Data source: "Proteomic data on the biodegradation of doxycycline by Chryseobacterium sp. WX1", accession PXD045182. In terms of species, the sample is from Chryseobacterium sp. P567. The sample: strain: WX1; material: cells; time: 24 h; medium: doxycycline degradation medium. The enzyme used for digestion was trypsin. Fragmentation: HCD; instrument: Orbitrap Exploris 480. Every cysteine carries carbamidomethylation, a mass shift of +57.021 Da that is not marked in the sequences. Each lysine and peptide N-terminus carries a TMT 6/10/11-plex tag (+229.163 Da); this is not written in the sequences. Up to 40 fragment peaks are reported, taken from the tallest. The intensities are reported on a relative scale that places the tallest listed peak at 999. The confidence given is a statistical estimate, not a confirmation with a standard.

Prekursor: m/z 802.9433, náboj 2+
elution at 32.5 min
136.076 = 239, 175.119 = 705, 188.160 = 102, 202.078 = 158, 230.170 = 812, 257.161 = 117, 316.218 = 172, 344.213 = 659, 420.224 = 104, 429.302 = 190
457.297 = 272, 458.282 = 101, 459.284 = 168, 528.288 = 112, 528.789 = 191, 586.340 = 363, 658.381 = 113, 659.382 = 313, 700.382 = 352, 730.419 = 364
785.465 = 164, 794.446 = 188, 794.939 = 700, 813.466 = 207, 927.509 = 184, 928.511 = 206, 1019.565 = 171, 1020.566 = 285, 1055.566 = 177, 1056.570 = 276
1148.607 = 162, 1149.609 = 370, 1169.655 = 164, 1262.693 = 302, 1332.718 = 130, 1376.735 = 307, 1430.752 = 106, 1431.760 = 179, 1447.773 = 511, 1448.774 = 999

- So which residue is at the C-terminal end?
  Arginine, R.

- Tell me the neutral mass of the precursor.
  The m/z less the proton mass (1.00728), all multiplied by 2, is 1603.872 Da.

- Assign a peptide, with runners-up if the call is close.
  NIENLNQLYVR (high)

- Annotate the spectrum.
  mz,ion
136.076,imm(Y)
175.119,y1
230.170,whole tag
257.161,y2-17
316.218,a1
344.213,b1
420.224,y3-17
429.302,a2
457.297,b2
586.340,b3
700.382,b4
794.446,precursor-17^2+
813.466,b5
927.509,b6
928.511,b6 M+1
1019.565,y8
1055.566,b7
1148.607,y9

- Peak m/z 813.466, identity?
  m/z 813.466 corresponds to b5, i.e. the first 5 residues (NIENL), charge 1+.

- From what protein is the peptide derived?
  Efflux RND transporter permease subunit (EU348_22145, A0A411DTR5, Chryseobacterium indologenes), residues 782 to 792.